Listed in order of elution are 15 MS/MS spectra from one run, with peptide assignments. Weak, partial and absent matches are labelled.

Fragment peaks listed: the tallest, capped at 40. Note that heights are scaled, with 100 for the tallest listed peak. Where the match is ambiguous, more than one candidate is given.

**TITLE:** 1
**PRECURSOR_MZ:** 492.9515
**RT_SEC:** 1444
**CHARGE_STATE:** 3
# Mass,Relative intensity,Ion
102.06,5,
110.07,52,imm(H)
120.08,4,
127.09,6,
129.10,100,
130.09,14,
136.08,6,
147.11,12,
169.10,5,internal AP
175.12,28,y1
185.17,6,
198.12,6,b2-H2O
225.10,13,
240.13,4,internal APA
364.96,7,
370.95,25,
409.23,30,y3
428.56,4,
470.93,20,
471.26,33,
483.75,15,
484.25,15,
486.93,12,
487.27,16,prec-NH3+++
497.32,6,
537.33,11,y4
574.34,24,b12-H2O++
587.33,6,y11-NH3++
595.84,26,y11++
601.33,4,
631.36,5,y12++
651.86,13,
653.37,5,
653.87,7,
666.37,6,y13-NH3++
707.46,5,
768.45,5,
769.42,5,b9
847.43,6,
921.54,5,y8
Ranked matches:
1) KSAPATGGVK[Carbamyl]KPHR: very likely, 85%
Calculated monoisotopic mass: 1475.8321 Da
Order not fixed by the main ion series: K1-S2, P4-T6, G7-V9, P12-H13

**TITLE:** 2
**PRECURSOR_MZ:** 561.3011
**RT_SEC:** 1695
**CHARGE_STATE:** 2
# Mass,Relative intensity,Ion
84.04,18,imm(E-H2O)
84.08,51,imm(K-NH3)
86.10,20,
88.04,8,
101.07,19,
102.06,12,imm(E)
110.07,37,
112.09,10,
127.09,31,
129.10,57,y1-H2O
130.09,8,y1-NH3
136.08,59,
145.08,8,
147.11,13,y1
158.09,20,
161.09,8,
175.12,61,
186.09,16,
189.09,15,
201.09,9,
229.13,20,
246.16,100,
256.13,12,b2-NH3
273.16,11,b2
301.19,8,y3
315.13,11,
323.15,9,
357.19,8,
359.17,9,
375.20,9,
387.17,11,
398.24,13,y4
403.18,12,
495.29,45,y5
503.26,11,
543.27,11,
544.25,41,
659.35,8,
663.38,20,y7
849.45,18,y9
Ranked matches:
1) TK[Carbamyl]GEPAPPPGK: very likely, 85%
Calculated monoisotopic mass: 1120.5877 Da
Order not fixed by the main ion series: T1-K2, G3-E4, P5-A6, P9-G10

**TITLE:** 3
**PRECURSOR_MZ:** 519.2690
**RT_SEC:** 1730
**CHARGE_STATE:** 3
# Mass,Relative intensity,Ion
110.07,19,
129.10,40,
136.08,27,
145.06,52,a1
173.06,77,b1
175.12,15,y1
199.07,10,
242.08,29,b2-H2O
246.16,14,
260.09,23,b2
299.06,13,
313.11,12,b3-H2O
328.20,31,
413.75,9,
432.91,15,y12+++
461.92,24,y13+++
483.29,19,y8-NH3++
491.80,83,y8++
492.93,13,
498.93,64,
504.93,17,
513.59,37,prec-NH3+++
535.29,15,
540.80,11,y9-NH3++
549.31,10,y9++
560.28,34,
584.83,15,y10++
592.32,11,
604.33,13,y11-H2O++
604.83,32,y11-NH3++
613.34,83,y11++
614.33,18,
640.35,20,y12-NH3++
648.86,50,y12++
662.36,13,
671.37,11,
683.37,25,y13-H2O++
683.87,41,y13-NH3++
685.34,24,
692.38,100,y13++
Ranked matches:
1) [Carbamyl]-ESAGADTRPTVRPR: very likely, 90%
Calculated monoisotopic mass: 1554.7863 Da
Order not fixed by the main ion series: T7-P13

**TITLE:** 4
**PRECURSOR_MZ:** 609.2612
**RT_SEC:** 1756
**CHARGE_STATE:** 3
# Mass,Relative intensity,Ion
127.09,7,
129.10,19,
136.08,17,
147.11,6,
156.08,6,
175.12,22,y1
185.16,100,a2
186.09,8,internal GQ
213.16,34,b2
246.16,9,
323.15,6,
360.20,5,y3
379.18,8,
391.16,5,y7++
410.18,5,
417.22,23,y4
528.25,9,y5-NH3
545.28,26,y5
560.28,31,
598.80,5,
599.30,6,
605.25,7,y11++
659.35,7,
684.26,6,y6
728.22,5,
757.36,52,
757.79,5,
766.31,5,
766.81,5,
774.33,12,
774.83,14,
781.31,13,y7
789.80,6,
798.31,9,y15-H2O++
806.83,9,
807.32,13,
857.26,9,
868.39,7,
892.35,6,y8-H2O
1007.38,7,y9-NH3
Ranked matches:
1) LVAGEM[Oxidation]GQNEPDQGGQR plus an aluminium ion in place of three protons (+23.958 Da), site not determined: very likely, 90%

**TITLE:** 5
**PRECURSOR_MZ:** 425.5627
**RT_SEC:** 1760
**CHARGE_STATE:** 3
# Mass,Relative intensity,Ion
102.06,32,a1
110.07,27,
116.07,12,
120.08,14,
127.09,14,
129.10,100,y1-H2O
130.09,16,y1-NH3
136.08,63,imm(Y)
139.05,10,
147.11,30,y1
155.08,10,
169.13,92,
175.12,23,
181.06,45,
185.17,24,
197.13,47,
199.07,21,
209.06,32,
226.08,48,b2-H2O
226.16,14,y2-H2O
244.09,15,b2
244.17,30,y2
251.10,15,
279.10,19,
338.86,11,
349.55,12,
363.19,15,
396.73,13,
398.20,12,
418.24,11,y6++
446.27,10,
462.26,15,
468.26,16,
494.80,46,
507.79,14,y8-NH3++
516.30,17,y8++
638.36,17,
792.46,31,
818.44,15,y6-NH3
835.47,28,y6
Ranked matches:
1) ENPVYEK[Carbamyl]KPK: long shot, 20%
2) ENPVYEKK[Carbamyl]PK: long shot, 20%

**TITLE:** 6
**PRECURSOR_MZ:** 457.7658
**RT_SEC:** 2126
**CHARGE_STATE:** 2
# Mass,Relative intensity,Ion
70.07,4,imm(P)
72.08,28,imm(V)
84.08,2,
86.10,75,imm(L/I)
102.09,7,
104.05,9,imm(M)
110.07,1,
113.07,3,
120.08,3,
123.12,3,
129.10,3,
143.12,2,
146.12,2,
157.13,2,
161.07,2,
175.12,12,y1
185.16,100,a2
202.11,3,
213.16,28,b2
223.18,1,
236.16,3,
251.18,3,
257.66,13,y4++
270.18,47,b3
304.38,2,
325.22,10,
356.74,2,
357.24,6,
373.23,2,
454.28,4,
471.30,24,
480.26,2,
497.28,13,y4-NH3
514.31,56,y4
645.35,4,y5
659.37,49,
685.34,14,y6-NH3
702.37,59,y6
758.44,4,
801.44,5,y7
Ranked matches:
1) LVGMPAK[Carbamyl]R: very likely, 90%
Calculated monoisotopic mass: 913.5168 Da
Order not fixed by the main ion series: P5-K7

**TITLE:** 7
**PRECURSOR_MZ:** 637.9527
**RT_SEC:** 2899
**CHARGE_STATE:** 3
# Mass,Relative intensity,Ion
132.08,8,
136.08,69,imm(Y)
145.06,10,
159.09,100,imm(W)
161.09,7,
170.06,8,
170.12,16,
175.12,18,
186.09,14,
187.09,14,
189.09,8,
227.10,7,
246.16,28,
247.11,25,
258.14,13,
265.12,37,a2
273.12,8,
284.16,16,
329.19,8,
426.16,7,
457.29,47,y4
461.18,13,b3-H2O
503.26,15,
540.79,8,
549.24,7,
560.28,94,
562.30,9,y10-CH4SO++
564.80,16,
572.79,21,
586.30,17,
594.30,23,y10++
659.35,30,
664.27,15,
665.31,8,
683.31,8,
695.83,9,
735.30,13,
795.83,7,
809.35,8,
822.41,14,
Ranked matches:
1) EYWMDPEGEM[Oxidation]K[Carbamyl]PGRK: long shot, 15%
2) EYWM[Oxidation]DPEGEMK[Carbamyl]PGRK: long shot, 15%

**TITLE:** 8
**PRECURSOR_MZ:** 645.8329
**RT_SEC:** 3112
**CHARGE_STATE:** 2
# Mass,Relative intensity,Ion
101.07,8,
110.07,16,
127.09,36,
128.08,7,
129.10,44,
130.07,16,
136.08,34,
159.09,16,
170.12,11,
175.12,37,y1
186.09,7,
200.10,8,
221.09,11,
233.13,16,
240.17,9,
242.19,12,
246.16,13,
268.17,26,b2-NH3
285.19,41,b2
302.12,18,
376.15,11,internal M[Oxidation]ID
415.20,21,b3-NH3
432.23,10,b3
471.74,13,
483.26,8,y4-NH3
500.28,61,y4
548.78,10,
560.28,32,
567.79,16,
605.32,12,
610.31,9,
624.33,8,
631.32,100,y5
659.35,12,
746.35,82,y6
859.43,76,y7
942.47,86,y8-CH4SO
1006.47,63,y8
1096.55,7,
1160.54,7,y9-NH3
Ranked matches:
1) IK[Carbamyl]M[Oxidation]IDMPVER: toss-up, 45%
2) [Carbamyl]-IKM[Oxidation]IDMPVER: toss-up, 45%

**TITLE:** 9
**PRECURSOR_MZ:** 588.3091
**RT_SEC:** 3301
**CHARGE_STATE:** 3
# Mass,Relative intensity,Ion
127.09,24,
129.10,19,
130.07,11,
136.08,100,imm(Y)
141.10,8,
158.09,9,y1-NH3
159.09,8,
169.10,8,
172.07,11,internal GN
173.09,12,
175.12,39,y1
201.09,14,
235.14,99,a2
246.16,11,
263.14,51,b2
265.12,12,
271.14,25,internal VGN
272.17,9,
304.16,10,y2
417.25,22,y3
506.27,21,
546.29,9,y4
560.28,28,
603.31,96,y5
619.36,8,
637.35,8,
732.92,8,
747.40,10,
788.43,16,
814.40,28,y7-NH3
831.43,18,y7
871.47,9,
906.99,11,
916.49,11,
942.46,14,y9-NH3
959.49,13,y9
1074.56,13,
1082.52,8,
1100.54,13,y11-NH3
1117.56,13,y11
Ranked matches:
1) VYVGNLGTGAGK[Carbamyl]GELER: very likely, 90%
Calculated monoisotopic mass: 1761.9010 Da
Order not fixed by the main ion series: V1-Y2, V3-L6, G7-T8, G9-A10, G11-K12

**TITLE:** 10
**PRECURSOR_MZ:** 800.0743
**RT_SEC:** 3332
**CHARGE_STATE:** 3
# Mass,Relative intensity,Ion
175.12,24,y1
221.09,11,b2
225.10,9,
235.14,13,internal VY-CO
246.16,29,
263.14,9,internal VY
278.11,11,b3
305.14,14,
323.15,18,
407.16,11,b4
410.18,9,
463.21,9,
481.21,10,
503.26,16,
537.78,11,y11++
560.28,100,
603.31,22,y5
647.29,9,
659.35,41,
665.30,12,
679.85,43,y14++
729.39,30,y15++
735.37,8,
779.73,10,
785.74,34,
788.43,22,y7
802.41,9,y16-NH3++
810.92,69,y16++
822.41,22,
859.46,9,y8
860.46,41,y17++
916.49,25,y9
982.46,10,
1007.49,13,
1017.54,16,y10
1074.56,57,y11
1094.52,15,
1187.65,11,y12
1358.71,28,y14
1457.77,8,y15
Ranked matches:
1) YGGETK[Carbamyl]VYVGNLGTGAGKGELER: very likely, 90%
Calculated monoisotopic mass: 2397.1925 Da
Order not fixed by the main ion series: Y1-G2, T5-K6, G10-N11, G17-K18, G19-E22

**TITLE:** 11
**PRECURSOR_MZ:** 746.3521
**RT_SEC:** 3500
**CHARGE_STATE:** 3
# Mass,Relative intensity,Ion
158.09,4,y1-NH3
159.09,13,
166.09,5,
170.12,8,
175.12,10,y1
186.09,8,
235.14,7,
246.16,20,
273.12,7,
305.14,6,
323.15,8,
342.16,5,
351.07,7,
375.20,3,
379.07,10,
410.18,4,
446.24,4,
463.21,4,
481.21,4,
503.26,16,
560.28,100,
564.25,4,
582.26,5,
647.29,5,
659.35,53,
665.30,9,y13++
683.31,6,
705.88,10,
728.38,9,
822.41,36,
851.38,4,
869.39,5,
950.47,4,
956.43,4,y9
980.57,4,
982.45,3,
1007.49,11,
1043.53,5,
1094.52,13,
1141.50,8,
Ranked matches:
1) LKGNKHDDGTQSDSENAGAHR: long shot, 30%
2) ISTNDKYGISSGDAGSTFMER at M+1: long shot, 15%

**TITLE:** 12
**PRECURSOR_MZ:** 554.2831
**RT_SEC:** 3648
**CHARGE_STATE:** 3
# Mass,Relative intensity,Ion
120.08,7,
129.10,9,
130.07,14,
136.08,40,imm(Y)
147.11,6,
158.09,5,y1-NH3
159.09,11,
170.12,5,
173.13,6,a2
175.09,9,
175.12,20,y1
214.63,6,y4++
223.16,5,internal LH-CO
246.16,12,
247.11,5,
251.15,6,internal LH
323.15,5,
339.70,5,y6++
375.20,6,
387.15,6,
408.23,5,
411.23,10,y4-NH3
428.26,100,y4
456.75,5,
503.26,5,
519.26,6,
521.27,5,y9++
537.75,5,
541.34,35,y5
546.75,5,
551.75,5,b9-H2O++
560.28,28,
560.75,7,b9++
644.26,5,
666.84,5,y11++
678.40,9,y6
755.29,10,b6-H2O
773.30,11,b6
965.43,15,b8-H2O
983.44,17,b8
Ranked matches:
1) LSQYQEPLHLPGVR with an aluminium ion in place of three protons (+23.958 Da); the site is not settled: very likely, 90%

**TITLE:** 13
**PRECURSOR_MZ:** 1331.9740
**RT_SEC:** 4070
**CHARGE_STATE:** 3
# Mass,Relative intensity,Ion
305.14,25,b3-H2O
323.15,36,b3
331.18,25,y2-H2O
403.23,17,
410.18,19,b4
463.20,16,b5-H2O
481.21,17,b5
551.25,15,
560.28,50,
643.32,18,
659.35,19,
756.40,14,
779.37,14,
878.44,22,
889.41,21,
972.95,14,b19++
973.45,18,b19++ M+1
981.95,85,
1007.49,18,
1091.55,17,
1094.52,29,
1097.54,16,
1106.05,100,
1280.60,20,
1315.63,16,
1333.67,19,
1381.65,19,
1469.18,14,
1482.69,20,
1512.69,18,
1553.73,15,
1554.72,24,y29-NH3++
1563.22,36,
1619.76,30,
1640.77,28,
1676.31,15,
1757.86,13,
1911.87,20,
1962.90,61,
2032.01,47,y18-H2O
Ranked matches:
1) NAHSATTWSGQYVGGAEARINTQWLLTSGTTEANAW[Oxidation]K: long shot, 15%
2) NAHSATTW[Oxidation]SGQYVGGAEARINTQWLLTSGTTEANAWK: long shot, 10%
3) NAHSATTWSGQYVGGAEARINTQW[Oxidation]LLTSGTTEANAWK: long shot, 5%

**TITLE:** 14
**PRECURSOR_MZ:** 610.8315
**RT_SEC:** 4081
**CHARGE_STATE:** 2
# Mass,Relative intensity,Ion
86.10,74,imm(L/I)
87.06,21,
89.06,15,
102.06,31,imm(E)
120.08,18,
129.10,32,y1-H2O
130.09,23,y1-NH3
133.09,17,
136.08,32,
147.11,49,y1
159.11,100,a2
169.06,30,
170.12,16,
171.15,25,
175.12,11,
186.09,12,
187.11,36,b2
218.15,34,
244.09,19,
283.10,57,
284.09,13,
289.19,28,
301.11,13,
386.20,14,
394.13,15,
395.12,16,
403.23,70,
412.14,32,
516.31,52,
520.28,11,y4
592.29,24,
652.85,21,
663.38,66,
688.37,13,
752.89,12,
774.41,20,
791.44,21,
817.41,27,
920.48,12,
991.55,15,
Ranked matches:
1) SVETLK[Carbamyl]EMIK: long shot, 30%
2) [Carbamyl]-SVETLKEMIK: long shot, 5%

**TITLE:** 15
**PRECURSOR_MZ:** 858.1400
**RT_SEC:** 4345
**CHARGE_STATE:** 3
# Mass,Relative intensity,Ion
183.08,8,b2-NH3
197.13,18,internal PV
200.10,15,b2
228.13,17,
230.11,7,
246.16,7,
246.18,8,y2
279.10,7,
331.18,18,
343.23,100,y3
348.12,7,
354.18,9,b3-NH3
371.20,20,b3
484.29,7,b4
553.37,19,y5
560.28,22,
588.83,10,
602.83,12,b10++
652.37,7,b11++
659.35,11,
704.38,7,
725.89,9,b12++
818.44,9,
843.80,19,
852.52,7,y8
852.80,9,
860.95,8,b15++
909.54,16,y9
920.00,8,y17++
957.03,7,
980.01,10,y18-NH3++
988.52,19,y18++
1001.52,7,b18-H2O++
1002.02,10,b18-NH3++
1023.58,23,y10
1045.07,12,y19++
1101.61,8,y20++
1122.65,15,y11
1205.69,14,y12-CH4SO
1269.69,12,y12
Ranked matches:
1) AQK[Carbamyl]LLHYLGHVM[Oxidation]VNGPTTPIPVK: very likely, 90%
Calculated monoisotopic mass: 2571.3995 Da
Order not fixed by the main ion series: A1-Q2, Y7-H10, P16-T18, P19-I20, V22-K23

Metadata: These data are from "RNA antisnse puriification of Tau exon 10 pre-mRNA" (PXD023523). In terms of species, the sample is from Homo sapiens. Conditions of this sample: strain: SH-SY5Y; material: cells; genotype: stably expressing Tau minigene; treatment: GAPDH mRNA probe pull-down (control); extract: RNA antisense purification after UV crosslinking. The protease used was trypsin. Fragmentation was carried out by HCD, with Q Exactive HF as the instrument.